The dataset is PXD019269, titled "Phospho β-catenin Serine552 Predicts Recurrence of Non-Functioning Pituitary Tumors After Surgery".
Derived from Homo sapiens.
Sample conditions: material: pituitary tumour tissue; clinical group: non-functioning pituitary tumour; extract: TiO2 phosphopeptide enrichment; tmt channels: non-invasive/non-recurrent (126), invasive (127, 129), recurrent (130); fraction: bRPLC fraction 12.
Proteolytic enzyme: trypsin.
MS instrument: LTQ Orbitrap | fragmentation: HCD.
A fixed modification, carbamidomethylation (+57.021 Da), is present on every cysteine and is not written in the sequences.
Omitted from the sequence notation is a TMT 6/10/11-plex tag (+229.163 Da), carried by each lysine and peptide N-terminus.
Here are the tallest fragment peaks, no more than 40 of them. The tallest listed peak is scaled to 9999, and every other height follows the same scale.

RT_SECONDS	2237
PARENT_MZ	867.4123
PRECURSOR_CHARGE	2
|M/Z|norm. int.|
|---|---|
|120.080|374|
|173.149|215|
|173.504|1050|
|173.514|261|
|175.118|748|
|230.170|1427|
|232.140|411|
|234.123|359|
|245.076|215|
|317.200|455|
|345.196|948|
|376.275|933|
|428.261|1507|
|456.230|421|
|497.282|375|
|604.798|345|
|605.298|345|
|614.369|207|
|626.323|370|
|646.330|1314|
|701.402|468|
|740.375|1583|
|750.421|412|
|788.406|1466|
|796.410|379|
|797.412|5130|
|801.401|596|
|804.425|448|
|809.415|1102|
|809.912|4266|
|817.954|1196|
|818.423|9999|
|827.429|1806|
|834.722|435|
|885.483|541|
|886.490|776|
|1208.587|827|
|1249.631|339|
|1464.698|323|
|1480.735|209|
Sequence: DNTFFRES[+79.9663]PVGR, high, 98%
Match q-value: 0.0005 | Protein match: Periphilin-1 (PPHLN1, Q8NEY8) | Protein's organism: Homo sapiens | Order not shown by the fragments: N2-S8, P9-V10
Matched peaks:
F immonium: 120.08
y1: 175.12
whole tag: 230.17
y2: 232.14
a1: 317.20
b1: 345.20
y4: 428.26
y5-98: 497.28
b8-98^2+: 604.80
b8-98^2+ 13C: 605.30
y6-98: 626.32
y11-98^2+: 646.33
p-98^2+: 818.42
b8-98: 1208.59